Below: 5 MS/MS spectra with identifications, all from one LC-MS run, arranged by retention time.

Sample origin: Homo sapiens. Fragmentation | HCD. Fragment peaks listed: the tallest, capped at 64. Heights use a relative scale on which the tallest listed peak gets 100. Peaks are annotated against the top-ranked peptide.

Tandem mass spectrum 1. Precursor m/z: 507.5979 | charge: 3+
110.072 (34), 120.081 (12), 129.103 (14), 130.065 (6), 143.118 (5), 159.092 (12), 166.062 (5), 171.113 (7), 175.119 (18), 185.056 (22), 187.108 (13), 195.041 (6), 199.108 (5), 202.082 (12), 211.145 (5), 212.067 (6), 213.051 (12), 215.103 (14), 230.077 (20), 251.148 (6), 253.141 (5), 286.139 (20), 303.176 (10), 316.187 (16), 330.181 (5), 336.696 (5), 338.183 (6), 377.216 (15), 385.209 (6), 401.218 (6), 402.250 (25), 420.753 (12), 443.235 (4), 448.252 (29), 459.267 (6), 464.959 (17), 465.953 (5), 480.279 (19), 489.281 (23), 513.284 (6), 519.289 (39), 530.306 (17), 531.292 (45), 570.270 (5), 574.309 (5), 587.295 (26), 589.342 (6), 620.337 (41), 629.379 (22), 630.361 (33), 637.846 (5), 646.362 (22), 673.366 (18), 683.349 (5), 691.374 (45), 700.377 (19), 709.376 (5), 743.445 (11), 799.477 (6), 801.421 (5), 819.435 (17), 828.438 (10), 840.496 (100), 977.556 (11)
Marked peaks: 110.072: immonium H | 175.119: y1 | 202.082: a2 | 211.145: int. PL | 212.067: b2-18 | 213.051: b2-17 | 230.077: b2 | 303.176: y2 | 338.183: int. SIH | 402.250: y3 | 420.753: y7^2+ | 480.279: y8-18^2+ | 489.281: y8^2+ | 513.284: y4-18 | 531.292: y4 | 589.342: y10^2+ | 630.361: y5 | 637.846: y11-17^2+ | 646.362: y11^2+ | 743.445: y6 | 840.496: y7 | 977.556: y8
Call: DNNSIHPLVEVQR (prob. 0.99)
Explained intensity: 44%
Bond coverage: 10 of 12
Probably co-isolated: KNGTWLQATAATTR (3+), giving 377.216: y3 | 401.218: b4 | 448.252: y4 | 519.289: y5 | 587.295: b5 | 620.337: y6 | 691.374: y7 | 700.377: b6 | 819.435: y8 | 828.438: b7

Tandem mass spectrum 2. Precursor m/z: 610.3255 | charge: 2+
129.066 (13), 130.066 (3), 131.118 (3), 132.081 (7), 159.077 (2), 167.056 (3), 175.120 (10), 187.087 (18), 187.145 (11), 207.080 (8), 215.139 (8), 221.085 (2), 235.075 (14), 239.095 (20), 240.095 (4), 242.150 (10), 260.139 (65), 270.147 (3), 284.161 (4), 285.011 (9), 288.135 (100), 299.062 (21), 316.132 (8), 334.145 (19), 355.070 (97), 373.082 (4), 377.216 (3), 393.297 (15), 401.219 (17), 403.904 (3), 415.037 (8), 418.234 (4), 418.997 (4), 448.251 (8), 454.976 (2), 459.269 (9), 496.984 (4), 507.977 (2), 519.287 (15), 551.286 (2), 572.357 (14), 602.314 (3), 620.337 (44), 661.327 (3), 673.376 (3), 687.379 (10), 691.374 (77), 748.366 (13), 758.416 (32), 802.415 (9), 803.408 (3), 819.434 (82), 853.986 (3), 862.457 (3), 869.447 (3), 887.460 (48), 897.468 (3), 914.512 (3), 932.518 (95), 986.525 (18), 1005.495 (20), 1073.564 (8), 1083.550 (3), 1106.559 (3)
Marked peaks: 175.120: y1 | 242.150: int. LQ | 260.139: a2 | 288.135: b2 | 377.216: y3 | 401.219: b3 | 448.251: y4 | 519.287: y5 | 551.286: y10-17^2+ | 620.337: y6 | 691.374: y7 | 819.434: y8 | 914.512: y9-18 | 932.518: y9
Call: TWLQATAATTR (prob. 0.99)
Explained intensity: 50%
Bond coverage: 8 of 10

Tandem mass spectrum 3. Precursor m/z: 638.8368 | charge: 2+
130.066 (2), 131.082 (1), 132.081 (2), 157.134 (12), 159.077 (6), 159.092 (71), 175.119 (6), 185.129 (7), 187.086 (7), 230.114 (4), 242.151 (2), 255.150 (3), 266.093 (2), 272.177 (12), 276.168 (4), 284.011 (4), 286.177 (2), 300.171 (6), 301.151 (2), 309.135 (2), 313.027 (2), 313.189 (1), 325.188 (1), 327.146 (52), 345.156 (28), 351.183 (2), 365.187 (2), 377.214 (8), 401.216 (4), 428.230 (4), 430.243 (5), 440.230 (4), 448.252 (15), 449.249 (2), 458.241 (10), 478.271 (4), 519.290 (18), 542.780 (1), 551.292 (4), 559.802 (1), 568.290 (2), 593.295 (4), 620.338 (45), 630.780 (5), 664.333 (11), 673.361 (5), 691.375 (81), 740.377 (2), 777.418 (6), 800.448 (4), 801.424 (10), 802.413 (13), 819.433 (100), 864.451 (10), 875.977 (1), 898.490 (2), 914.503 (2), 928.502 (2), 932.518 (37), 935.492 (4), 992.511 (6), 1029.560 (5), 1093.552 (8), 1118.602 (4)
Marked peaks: 131.082: a2 | 159.077: b2 | 159.092: immonium W | 175.119: y1 | 242.151: int. LQ | 272.177: int. WL-28 | 276.168: y2 | 300.171: int. WL | 301.151: int. QAT | 313.189: int. LQA | 327.146: b3-18 | 345.156: b3 | 377.214: y3 | 401.216: y8-18^2+ | 428.230: int. WLQ | 430.243: y4-18 | 440.230: b4-18 | 448.252: y4 | 458.241: b4 | 519.290: y5 | 551.292: y10-17^2+ | 559.802: y10^2+ | 568.290: b5-18 | 620.338: y6 | 673.361: y7-18 | 691.375: y7 | 740.377: b7-18 | 801.424: y8-18 | 802.413: y8-17 | 819.433: y8 | 914.503: y9-18 | 932.518: y9 | 1118.602: y10
Call: GTWLQATAATTR (prob. 0.99)
Explained intensity: 81%
Bond coverage: 10 of 11

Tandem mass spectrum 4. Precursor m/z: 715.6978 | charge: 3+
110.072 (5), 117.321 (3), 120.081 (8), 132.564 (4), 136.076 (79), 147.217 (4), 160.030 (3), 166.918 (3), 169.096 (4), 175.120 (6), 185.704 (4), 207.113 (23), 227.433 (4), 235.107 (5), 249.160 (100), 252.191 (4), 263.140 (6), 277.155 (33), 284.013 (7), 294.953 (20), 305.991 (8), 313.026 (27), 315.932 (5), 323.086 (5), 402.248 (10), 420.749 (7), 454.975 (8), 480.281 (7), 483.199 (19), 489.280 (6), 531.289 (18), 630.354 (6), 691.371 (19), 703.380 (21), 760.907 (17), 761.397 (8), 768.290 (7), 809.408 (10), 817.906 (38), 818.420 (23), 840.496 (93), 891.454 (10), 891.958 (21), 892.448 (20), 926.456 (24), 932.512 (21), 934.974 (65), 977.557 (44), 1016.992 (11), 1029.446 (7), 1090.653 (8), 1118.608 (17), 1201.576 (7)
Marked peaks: 110.072: immonium H | 120.081: immonium F | 136.076: immonium Y | 175.120: y1 | 207.113: int. SF-28 | 235.107: int. SF | 249.160: a2 | 277.155: b2 | 402.248: y3 | 420.749: y7^2+ | 480.281: y8-18^2+ | 489.280: y8^2+ | 531.289: y4 | 630.354: y5 | 703.380: y12^2+ | 760.907: y13^2+ | 809.408: y14-17^2+ | 817.906: y14^2+ | 840.496: y7 | 891.454: y15^2+ | 891.958: y15^2+ M+1 | 926.456: y16-17^2+ | 934.974: y16^2+ | 977.557: y8 | 1090.653: y9
Call: LYSFNDNNSIHPLVEVQR (prob. 0.99)
Explained intensity: 70%
Bond coverage: 12 of 17

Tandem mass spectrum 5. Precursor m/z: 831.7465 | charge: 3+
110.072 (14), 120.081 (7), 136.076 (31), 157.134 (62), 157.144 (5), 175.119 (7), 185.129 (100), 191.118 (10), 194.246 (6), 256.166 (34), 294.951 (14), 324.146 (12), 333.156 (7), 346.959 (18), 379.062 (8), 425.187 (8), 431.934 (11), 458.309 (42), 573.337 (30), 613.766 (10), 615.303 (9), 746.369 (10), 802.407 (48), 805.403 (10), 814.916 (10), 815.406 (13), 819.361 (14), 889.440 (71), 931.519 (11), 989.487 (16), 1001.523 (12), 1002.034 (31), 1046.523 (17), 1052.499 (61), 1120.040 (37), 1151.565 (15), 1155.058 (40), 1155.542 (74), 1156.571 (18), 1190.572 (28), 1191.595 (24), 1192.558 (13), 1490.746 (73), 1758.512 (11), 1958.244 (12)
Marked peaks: 110.072: immonium H | 120.081: immonium F | 136.076: immonium Y | 157.134: a2 | 175.119: y1 | 185.129: b2 | 256.166: b3 | 324.146: int. WH | 333.156: int. AFN | 458.309: y4 | 573.337: y5 | 802.407: y8 | 805.403: y15-18^2+ | 889.440: y9 | 1052.499: y10 | 1151.565: y11 | 1155.058: y20^2+ | 1190.572: y21^2+ | 1490.746: y14
Call: IAAFNYWHPEIVYSGGDDGLLR (prob. 0.99)
Explained intensity: 62%
Bond coverage: 11 of 21